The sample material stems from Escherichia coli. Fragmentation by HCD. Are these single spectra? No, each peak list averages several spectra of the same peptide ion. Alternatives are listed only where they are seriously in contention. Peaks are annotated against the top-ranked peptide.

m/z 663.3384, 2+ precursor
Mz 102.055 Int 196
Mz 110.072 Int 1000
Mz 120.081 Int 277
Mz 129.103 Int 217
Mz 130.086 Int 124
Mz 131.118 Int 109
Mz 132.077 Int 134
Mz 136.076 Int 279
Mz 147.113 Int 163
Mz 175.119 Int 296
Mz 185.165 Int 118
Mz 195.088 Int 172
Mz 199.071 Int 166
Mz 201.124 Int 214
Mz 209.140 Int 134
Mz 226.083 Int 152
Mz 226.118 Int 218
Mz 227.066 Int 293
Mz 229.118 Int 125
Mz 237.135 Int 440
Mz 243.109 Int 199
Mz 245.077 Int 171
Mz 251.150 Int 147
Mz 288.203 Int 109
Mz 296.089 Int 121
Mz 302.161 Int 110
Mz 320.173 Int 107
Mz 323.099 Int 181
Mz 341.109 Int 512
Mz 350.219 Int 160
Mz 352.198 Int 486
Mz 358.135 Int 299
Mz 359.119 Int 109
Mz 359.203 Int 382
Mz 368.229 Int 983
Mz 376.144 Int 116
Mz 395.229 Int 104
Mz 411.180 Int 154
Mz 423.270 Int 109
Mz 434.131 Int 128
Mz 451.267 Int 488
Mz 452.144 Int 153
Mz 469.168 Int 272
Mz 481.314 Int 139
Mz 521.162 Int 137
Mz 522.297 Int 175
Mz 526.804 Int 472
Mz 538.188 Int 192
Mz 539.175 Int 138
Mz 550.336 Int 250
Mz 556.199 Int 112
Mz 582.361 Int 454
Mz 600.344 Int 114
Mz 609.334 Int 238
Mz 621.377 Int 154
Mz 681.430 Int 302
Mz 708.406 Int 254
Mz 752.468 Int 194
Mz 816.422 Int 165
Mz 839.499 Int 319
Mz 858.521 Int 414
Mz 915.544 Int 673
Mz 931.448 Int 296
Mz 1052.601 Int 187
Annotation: 175.119 y1; 359.203 y3; 600.344 y5; 816.422 y7; 931.448 y8; 395.229 b4; 102.055 imm. E
Best match: Q(-17.03)ALVDSELQPSR [90%]
Chemical formula: C56H92N16O21
Calculated mass: 1324.6623 Da
Bond coverage: 5 of 11
Protein match: Tyrosine--tRNA ligase (tyrS, P0AGJ9)
Taxon: Escherichia coli
Residues whose order the peaks leave open: Q1-V4, S6-E7, L8-Q9, P10-S11